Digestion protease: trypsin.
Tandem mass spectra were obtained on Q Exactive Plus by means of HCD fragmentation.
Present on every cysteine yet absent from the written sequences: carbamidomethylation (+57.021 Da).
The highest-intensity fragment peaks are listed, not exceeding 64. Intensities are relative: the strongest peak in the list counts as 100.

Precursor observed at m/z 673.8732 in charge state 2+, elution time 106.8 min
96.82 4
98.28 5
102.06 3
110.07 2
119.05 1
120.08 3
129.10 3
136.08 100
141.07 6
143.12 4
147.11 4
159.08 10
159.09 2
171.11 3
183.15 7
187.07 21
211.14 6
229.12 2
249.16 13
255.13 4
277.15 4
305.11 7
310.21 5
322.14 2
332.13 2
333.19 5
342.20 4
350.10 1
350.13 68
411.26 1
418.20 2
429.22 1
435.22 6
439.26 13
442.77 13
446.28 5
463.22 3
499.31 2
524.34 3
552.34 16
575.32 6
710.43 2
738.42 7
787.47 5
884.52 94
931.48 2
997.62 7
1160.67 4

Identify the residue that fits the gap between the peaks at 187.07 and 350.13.
For a gap of 163.06, the match is tyrosine (Y), with residue mass 163.06.

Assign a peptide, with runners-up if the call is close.
GEYLPIVELWK (prob. 99%)

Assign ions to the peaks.
102.06 imm E | 129.10 y1-H2O | 136.08 imm Y | 147.11 y1 | 159.08 a2 | 159.09 imm W | 183.15 internal LP-CO | 187.07 b2 | 211.14 internal LP | 229.12 internal VE | 249.16 internal YL-CO | 277.15 internal YL | 310.21 internal PIV | 322.14 a3 | 332.13 b3-H2O | 333.19 y2 | 342.20 internal IVE | 350.13 b3 | 429.22 internal ELW | 435.22 a4 | 439.26 internal PIVE | 442.77 y7^2+ | 446.28 y3 | 463.22 b4 | 499.31 y8^2+ | 552.34 internal PIVEL | 575.32 y4 | 738.42 internal PIVELW | 787.47 y6 | 884.52 y7 | 997.62 y8 | 1160.67 y9